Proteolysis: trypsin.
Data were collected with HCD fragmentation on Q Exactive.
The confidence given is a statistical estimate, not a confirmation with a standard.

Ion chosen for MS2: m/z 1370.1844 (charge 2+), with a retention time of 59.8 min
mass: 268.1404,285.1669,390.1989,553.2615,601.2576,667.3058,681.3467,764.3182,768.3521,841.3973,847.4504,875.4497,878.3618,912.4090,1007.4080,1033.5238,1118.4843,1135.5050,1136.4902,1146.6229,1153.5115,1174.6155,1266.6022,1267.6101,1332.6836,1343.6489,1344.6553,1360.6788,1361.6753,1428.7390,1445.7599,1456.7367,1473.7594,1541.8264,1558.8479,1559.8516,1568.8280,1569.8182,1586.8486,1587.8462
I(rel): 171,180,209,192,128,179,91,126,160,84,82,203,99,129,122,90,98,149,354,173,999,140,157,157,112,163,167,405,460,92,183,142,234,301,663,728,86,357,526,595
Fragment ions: [(390.20, "y3"), (553.26, "y4"), (667.31, "y5"), (768.35, "y6"), (912.41, "y8"), (1153.51, "y11"), (1266.60, "y12"), (285.17, "b2"), (875.45, "b8"), (1174.62, "b10"), (1360.68, "b12"), (1473.76, "b13"), (1586.85, "b14"), (1135.51, "y11-H2O"), (1136.49, "y11-NH3"), (681.35, "y13-H2O(2+)"), (268.14, "b2-NH3"), (1343.65, "b12-NH3"), (1456.74, "b13-NH3"), (1568.83, "b14-H2O"), (1569.82, "b14-NH3"), (847.45, "a8"), (1146.62, "a10"), (1332.68, "a12"), (1445.76, "a13"), (1558.85, "a14"), (1361.68, "prec-NH3(2+)"), (1267.61, "y12 iso1"), (1344.66, "b12-NH3 iso1"), (1559.85, "a14 iso1"), (1587.85, "b14 iso1")]
Possible sequences:
1. QRPGHGLEWIGEILPGSGSTNYNEK (strong, 90%)
Mods: none
Chemical formula: C120H183N35O39
Calculated monoisotopic mass: 2738.3412 Da
Mass error: +4.7 ppm
Matched intensity: 88%
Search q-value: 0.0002
Observed mass: 2738.354 Da